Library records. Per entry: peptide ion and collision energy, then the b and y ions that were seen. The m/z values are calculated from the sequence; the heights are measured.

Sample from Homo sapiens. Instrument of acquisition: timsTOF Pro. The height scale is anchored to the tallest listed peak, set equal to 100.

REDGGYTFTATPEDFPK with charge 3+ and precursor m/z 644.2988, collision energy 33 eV
366.682	62 [y6 2+]
390.170	4 [b7 2+]
391.234	60 [y3]
401.178	46 [b3]
417.206	68 [y7 2+]
506.261	41 [y4]
515.221	42 [b5]
600.270	100 [b11 2+]
627.306	45 [y11 2+]
635.304	38 [y5]
678.284	96 [b6]
732.356	53 [y6]
779.332	40 [b7]
833.404	99 [y7]
904.441	40 [y8]
926.400	48 [b8]
1005.489	40 [y9]
1027.448	51 [b9]
1098.485	52 [b10]
1152.557	37 [y10]
1199.533	36 [b11]

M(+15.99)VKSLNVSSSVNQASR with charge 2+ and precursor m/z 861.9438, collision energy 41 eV
461.247	99 [y4]
462.238	49 [b4]
575.290	100 [y5]
575.322	57 [b5]
761.390	80 [y7]
962.498	52 [b9]
1034.522	53 [y10]
1148.565	57 [y11]
1148.598	42 [b11]

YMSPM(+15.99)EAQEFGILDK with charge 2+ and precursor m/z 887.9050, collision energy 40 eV
262.140	97 [y2]
375.224	57 [y3]
382.143	100 [b3]
545.329	77 [y5]
692.398	57 [y6]
755.274	52 [b6]
821.440	50 [y7]
826.311	59 [b7]
949.499	84 [y8]
1020.536	41 [y9]
1083.412	48 [b9]
1230.481	81 [b10]
1287.502	27 [b11]
1296.614	62 [y11]
1393.667	55 [y12]
1480.699	38 [y13]

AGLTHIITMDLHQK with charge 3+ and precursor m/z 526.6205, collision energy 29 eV
386.195	100 [y6 2+]
412.230	59 [y3]
480.257	72 [b5]
525.314	79 [y4]
593.341	69 [b6]
618.332	78 [y10 2+]
640.341	88 [y5]
668.856	82 [y11 2+]
753.909	74 [y13 2+]
771.382	64 [y6]
807.472	47 [b8]
872.429	42 [y7]
985.514	62 [y8]
1098.598	18 [y9]

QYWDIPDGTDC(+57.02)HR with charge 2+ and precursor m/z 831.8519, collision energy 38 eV
312.178	49 [y2]
472.209	64 [y3]
478.208	60 [b3]
587.235	61 [y4]
593.235	63 [b4]
688.283	61 [y5]
706.320	51 [b5]
745.305	31 [y6]
860.332	30 [y7]
957.384	100 [y8]
1185.495	24 [y10]
1371.575	41 [y11]

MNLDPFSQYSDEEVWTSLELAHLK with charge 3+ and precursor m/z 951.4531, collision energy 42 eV
246.091	51 [b2]
359.175	90 [b3]
397.256	62 [y3]
468.293	40 [y4]
474.202	46 [b4]
506.295	87 [y9 2+]
571.254	64 [b5]
581.377	86 [y5]
599.335	54 [y10 2+]
710.420	31 [y6]
718.323	39 [b6]
805.355	21 [b7]
835.425	60 [y14 2+]
878.941	84 [y15 2+]
910.536	68 [y8]
933.413	72 [b8]
960.473	100 [y16 2+]
1011.583	16 [y9]
1141.552	46 [y19 2+]
1183.509	44 [b10]
1190.079	57 [y20 2+]
1197.663	50 [y10]
1247.592	28 [y21 2+]
1298.536	8 [b11]
1304.134	48 [y22 2+]

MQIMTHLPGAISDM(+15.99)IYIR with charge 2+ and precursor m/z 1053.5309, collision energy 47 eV
711.386	30 [y5]
742.337	100 [b6]
855.422	36 [b7]
913.445	70 [y7]
1251.640	56 [y11]
1364.724	15 [y12]

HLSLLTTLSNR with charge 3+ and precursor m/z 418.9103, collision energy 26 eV
251.150	40 [b2]
289.162	31 [y2]
295.666	43 [y5 2+]
333.203	46 [b6 2+]
338.182	45 [b3]
376.194	69 [y3]
451.266	45 [b4]
459.274	19 [y8 2+]
489.278	77 [y4]
564.350	23 [b5]
590.326	100 [y5]
665.398	19 [b6]
691.373	51 [y6]
766.446	26 [b7]

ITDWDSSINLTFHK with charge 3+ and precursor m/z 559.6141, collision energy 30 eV
431.240	51 [y3]
523.785	45 [y9 2+]
532.288	93 [y4]
631.272	62 [b5]
645.372	100 [y5]
674.338	90 [y11 2+]
759.415	60 [y6]
805.336	64 [b7]
872.499	49 [y7]
1046.563	76 [y9]
1145.547	12 [b10]
1161.590	65 [y10]

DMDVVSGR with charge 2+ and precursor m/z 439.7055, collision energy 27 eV
319.172	80 [y3]
362.102	58 [b3]
418.241	53 [y4]
517.309	100 [y5]
632.336	81 [y6]
763.377	24 [y7]

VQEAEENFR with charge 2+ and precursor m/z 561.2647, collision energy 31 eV
428.214	39 [b4]
436.230	47 [y3]
565.273	100 [y4]
694.315	86 [y5]
765.353	63 [y6]
894.395	60 [y7]
1022.454	59 [y8]

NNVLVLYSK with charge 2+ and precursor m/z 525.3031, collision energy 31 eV
229.093	32 [b2]
234.145	38 [y2]
328.162	30 [b3]
397.208	100 [y3]
441.246	24 [b4]
510.292	92 [y4]
609.361	57 [y5]
653.398	21 [b6]
722.445	58 [y6]
821.513	47 [y7]
935.556	27 [y8]

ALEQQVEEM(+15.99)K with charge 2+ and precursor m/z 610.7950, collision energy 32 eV
294.148	61 [y2]
314.171	48 [b3]
423.191	63 [y3]
552.233	100 [y4]
570.288	93 [b5]
651.302	77 [y5]
669.357	47 [b6]
779.360	45 [y6]
907.419	72 [y7]
1036.462	74 [y8]
1074.477	37 [b9]
1149.546	19 [y9]